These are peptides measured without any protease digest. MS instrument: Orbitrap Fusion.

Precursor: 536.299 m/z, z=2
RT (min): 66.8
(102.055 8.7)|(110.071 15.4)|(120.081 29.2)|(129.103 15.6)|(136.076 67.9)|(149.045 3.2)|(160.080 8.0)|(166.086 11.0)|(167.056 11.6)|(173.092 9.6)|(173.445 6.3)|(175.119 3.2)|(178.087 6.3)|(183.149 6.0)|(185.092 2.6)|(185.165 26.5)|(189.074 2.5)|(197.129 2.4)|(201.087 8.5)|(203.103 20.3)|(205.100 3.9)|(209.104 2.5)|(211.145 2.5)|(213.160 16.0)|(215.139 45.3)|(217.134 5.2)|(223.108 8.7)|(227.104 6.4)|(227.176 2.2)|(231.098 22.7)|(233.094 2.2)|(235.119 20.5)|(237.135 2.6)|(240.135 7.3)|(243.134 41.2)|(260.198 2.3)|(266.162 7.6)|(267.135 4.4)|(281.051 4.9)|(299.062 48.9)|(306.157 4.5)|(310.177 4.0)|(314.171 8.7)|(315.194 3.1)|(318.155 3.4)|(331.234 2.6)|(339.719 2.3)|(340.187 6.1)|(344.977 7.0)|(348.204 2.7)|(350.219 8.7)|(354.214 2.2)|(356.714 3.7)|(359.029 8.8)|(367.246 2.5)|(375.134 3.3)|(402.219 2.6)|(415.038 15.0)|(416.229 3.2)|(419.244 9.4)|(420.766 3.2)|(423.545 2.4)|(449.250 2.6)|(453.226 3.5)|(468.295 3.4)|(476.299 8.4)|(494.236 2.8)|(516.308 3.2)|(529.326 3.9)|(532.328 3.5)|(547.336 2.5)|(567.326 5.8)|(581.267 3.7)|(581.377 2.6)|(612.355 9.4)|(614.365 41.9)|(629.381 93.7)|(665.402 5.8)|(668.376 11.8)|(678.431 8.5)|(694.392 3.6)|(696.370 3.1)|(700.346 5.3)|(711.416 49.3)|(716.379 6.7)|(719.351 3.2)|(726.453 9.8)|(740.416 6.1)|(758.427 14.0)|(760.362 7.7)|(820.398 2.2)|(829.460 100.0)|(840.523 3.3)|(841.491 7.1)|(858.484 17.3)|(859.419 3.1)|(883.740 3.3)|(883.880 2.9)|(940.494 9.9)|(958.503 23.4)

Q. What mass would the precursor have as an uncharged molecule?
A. Mass (neutral) 1070.583 Da, computed as (m/z − 1.00728) × 2.

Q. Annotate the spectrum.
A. 419.244 [y3] | 532.328 [y4] | 629.381 [y5] | 315.194 [y5++] | 758.427 [y6] | 829.460 [y7] | 958.503 [y8] | 243.134 [b2] | 314.171 [b3] | 940.494 [b8] | 402.219 [y3-NH3] | 612.355 [y5-NH3] | 740.416 [y6-H2O] | 215.139 [a2] | 340.187 [int(EPI)] | 367.246 [int(PIR)] | 102.055 [immonium E]

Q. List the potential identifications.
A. LEAEPIRML - confident

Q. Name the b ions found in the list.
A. b2, b3 and b8.